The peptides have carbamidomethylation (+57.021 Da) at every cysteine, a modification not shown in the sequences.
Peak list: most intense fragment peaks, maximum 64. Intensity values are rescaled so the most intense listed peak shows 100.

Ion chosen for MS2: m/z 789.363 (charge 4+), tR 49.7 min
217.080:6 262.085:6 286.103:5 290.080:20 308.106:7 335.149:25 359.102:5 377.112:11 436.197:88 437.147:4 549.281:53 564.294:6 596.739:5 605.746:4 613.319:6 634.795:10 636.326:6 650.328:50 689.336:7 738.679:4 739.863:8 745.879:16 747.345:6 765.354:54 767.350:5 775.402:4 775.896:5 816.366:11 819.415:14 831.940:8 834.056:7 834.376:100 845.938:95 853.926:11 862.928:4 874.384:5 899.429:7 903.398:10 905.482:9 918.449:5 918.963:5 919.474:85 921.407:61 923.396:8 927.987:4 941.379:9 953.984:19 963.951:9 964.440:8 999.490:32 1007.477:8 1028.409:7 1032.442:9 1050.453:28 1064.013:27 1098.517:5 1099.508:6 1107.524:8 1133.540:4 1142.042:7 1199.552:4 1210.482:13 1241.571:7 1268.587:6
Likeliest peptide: unknown
Observed mass: 3153.423 Da

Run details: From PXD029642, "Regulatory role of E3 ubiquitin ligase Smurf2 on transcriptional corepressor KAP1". Sample from Homo sapiens. Conditions of this sample: strain: HEK293T; material: cells; genotype: FLAG-KAP1 overexpression. Digestion enzyme: trypsin. The mass spectrometer used was Q Exactive, with HCD as the fragmentation method.